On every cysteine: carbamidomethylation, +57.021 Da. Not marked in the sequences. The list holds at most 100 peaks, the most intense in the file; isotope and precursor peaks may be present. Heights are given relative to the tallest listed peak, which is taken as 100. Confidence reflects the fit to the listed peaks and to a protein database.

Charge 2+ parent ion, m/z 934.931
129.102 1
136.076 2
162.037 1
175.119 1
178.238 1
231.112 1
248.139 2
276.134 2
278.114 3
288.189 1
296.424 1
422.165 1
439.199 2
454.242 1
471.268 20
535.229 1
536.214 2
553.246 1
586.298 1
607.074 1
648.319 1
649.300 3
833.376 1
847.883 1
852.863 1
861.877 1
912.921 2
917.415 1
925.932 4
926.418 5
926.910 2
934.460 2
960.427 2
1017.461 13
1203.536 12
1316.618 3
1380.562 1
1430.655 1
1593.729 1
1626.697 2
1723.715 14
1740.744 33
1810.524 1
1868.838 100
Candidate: QFYNLWGSSEADPAQR
Match probability: 0.90
Modifications: none; Molecular formula: C83H117N23O27; Calculated mass: 1867.8489 Da; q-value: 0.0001; From protein: Ribosome biogenesis protein BOP1 homolog (LOC113506586, A0A7E5WWI9); Location: 351-366; Taxon: Trichoplusia ni; Observed mass: 1867.847 Da; Order taken from the database: Q1-F2, S8-A11, P13-Q15
Matched peaks: [(175.119, "y1"), (471.268, "y4"), (586.298, "y5"), (960.427, "y9"), (1017.461, "y10"), (1203.536, "y11"), (1316.618, "y12"), (1430.655, "y13"), (1593.729, "y14"), (276.134, "b2"), (439.199, "b3"), (553.246, "b4"), (454.242, "y4-NH3"), (422.165, "b3-NH3"), (535.229, "b4-H2O"), (536.214, "b4-NH3"), (648.319, "b5-H2O"), (649.300, "b5-NH3"), (248.139, "a2"), (925.932, "parent-H2O++"), (926.418, "parent-NH3++"), (136.076, "imm Y")]

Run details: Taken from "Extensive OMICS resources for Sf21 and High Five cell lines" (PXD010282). The study covers Spodoptera frugiperda and Trichoplusia ni. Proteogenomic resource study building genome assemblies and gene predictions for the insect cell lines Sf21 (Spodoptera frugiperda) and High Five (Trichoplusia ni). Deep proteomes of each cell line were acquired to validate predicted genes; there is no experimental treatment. Recorded for this sample: strain: High Five; material: cells; extract: tryptic peptides, high pH reversed-phase prefractionated; method: MaxQuant Andromeda peak list, HCD FTMS. Proteins were cut into peptides with trypsin. Charge deconvolution was applied to those fragments whose charge was readable.